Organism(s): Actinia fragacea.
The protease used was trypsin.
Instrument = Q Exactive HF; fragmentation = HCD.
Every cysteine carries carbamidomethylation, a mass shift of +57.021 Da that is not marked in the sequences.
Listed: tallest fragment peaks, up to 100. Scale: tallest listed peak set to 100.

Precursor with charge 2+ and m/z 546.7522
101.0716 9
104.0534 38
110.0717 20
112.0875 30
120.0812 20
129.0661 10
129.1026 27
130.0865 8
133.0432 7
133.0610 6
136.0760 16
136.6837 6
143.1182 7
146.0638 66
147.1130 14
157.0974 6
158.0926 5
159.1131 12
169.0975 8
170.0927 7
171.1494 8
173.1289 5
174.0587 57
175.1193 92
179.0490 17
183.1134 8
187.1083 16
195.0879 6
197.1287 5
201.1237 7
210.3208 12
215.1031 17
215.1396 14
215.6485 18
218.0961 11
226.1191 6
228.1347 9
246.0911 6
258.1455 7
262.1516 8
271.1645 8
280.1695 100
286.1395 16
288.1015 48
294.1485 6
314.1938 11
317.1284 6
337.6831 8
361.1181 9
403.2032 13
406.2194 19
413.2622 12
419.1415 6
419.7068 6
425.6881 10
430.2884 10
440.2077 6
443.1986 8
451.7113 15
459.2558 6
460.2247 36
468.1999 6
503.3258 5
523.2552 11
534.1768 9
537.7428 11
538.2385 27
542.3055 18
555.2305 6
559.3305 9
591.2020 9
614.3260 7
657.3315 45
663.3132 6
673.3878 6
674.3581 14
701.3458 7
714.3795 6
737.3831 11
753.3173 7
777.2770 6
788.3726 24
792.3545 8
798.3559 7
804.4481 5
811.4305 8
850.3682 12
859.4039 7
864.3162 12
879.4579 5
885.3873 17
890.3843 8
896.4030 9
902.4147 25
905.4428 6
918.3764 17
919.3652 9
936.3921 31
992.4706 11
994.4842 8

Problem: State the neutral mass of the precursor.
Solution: By the relation M = (m/z − 1.00728) × 2, M is 1091.490 Da.

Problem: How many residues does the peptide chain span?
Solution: Number of residues: 8.

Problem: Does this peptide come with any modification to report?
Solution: Yes, the peptide is modified: acetylation on the N-terminus.

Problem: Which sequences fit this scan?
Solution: [+42.0106]-MNMDEVRR
ID confidence: secure, 99%

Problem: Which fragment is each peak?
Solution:
104.0534  imm. M
112.0875  imm. R-NH3
146.0638  a1
158.0926  y1-NH3
174.0587  b1
175.1193  y1
218.0961  int NM-CO
246.0911  int NM
271.1645  y4-H2O++
280.1695  y4++
288.1015  b2
314.1938  y2-NH3
337.6831  y5++
361.1181  int NMD
403.2032  y6++
413.2622  y3-NH3
419.1415  b3
430.2884  y3
451.7113  y7-NH3++
460.2247  y7++
537.7428  p-H2O++
538.2385  p-NH3++
542.3055  y4-NH3
559.3305  y4
657.3315  y5-NH3
674.3581  y5
788.3726  y6-NH3
890.3843  a7
902.4147  y7-NH3
918.3764  b7